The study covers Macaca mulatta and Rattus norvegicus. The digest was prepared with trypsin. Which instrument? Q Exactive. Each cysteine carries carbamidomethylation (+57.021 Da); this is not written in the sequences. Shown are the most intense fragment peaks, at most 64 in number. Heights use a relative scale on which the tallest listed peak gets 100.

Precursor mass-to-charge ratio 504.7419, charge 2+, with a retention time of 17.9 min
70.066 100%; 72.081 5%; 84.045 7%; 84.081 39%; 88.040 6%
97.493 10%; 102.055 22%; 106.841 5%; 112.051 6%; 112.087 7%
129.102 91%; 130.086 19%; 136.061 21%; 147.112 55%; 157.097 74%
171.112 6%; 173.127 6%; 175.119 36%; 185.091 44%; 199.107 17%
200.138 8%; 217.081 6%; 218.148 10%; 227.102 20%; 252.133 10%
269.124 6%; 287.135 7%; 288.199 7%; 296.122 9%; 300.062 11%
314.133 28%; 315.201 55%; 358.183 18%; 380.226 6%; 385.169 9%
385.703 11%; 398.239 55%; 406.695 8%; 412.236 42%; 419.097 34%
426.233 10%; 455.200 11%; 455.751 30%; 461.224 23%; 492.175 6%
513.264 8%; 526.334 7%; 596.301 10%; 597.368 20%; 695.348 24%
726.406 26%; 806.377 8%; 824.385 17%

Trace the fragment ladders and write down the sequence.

Precursor at m/z 504.7419 and 2+, hence neutral mass 1007.469 Da.

y ladder as read from the C-terminus, with water plus a proton (19.018) as the base:
y1 147.112: +128.094 = K
y2 218.148: +71.036 = A
y3 315.201: +97.053 = P
y ion 695.348: +380.147 = an open gap
y ion 824.385: +129.037 = E
Between the last y ion and the whole peptide (MH+): 184.09 = maybe P + S; order not shown

b series read N-terminus first; origin at a proton (1.007):
b2 185.091: +184.084 = maybe P + S; order not shown
b3 314.133: +129.042 = E
b4 385.169: +71.036 = A
b5 513.264: +128.095 = K

From b 513.264, y 315.201 and the neutral mass: 181.02 = T(+79.97)

So far the sequence reads (184.084 Da)EAKT[+79.9663]PAK, with masses in place of the unread parts.

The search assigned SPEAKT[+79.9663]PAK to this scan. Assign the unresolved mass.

184.084 Da is SP, whose residues add up to 184.085.
The whole peptide comes to 1007.469 Da, against 1007.469 measured.

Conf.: high
Peaks accounted for: 70.07 = immonium P, 84.05 = immonium E-H2O, 84.08 = immonium K-NH3, 102.06 = immonium E, 129.10 = y1-H2O, 130.09 = y1-NH3, 147.11 = y1, 157.10 = a2, 185.09 = b2, 199.11 = int. PE-CO, 200.14 = y2-H2O, 218.15 = y2, 227.10 = int. PE, 296.12 = b3-H2O, 314.13 = b3, 315.20 = y3, 385.17 = b4, 398.24 = y4-H3PO4, 412.24 = y8-H3PO4++, 426.23 = int. PEAK, 455.75 = precursor-H3PO4++, 461.22 = y8++, 513.26 = b5, 526.33 = y5-H3PO4, 596.30 = b6-H3PO4, 597.37 = y6-H3PO4, 695.35 = y6, 726.41 = y7-H3PO4, 806.38 = y7-H2O, 824.39 = y7